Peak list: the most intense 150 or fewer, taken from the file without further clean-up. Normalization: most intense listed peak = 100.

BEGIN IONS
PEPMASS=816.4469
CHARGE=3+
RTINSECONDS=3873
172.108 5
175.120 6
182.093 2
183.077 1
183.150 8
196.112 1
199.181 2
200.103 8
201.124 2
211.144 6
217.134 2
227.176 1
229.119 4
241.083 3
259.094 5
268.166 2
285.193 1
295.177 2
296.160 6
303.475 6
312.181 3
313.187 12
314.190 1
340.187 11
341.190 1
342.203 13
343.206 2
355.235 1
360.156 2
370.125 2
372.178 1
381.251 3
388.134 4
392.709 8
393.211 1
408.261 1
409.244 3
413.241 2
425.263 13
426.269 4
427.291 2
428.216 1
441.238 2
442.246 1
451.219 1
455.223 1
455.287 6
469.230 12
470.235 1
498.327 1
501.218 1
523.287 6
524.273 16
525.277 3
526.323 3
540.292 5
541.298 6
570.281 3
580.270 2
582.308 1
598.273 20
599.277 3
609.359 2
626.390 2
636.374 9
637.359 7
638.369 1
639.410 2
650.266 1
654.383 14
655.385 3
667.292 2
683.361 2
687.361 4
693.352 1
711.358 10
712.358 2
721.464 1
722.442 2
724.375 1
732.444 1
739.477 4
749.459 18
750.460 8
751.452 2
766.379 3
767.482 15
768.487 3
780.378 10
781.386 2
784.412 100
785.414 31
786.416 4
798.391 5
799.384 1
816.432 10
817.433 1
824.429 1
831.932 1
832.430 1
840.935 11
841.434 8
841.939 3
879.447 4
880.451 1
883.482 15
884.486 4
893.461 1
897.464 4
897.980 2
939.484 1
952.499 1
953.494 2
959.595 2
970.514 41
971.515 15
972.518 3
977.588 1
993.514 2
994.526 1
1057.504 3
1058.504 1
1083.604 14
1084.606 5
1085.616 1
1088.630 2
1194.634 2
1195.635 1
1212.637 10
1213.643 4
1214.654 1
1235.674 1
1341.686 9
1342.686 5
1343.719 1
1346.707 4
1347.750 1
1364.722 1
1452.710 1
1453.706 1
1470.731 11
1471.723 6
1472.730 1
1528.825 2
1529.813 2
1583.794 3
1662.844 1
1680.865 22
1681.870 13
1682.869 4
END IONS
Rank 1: QALLDLIPIEEELSVPFDLHR
Posterior probability: 99%
PTMs: none
Calculated monoisotopic mass: 2446.3108 Da
Precursor error: +3.3 ppm
Explained intensity: 82%
Backbone bonds with an ion: 18 of 20
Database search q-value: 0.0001
Species: Drosophila melanogaster
Neutral mass: 2446.319 Da
Order not shown by the fragments: Q1-A2, L4-D5
Explained peaks:
* 784.412 = y6
* 970.514 = y8
* 785.414 = y6 13C
* 1680.865 = y14
* 598.273 = internal PIEEE
* 749.459 = b7-H2O
* 524.273 = b5-NH3
* 883.482 = y7
* 971.515 = y8 13C
* 1083.604 = y9
* 654.383 = b6
* 342.203 = internal LLD
* 1681.870 = y14 13C
* 425.263 = y3
* 313.187 = b3
* 469.230 = internal PIEE
* 340.187 = internal PIE
* 1470.731 = y12
* 840.935 = y14^2
* 711.358 = internal PIEEEL
* 1212.637 = y10
* 636.374 = b6-H2O
* 1341.686 = y11
* 750.460 = b7-H2O 13C
* 841.434 = y14^2 13C
* 200.103 = b2
* 392.709 = y6^2
* 183.150 = internal IP-CO
* 637.359 = b6-NH3
* 523.287 = b5-H2O
* 211.144 = internal IP
* 296.160 = b3-NH3
* 175.120 = y1
* 1471.723 = y12 13C
* 455.287 = internal LLDL
* 541.298 = b5
* 1084.606 = y9 13C
* 172.108 = a2
* 540.292 = y4
* 259.094 = internal EE
* 1342.686 = y11 13C
* 687.361 = y5
* 884.486 = y7 13C
* 786.416 = y6 13C2
* 426.269 = y3 13C
* 1213.643 = y10 13C
* 229.119 = internal LD
* 388.134 = internal EEE
* 1682.869 = y14 13C2
* 599.277 = internal PIEEE 13C
* 655.385 = b6 13C
* 312.181 = y2
* 972.518 = y8 13C2
* 841.939 = y14^2 13C2
* 409.244 = b4-NH3
* 241.083 = internal EE-H2O
* 1583.794 = y13
* 525.277 = b5-NH3 13C
* 182.093 = b2-H2O
* 413.241 = internal ALLD
* 201.124 = internal LS
* 959.595 = b9-H2O
* 295.177 = b3-H2O
* 199.181 = internal LL-CO
* 343.206 = internal LLD 13C
* 360.156 = internal PFD
* 712.358 = internal PIEEEL 13C
* 1088.630 = b10-H2O
* 626.390 = a6
* 1194.634 = y10-H2O
* 953.494 = y8-NH3
* 370.125 = internal EEE-H2O
* 1472.730 = y12 13C2
* 393.211 = y6^2 13C
* 183.077 = b2-NH3
* 470.235 = internal PIEE 13C
* 952.499 = y8-H2O
* 1364.722 = b12
* 341.190 = internal PIE 13C
* 831.932 = y14-H2O^2
* 1085.616 = y9 13C2
* 1453.706 = y12-NH3
* 1452.710 = y12-H2O
* 285.193 = a3
* 832.430 = y14-H2O^2 13C
* 1214.654 = y10 13C2
* 1195.635 = y10-H2O 13C
* 227.176 = internal LL
* 408.261 = b4-H2O
* 314.190 = b3 13C
* 1662.844 = y14-H2O
* 501.218 = internal IEEE
* 372.178 = internal IEE

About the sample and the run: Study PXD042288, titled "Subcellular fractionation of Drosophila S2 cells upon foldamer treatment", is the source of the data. The sample under study is from Drosophila melanogaster. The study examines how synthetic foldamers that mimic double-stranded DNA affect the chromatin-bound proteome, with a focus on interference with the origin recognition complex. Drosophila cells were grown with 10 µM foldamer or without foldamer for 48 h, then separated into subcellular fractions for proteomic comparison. Sample details: material: cultured cells; medium: Schneider's Drosophila medium; time: 48 h. enzyme=trypsin. Spectra were acquired by HCD fragmentation; the instrument was Q Exactive HF.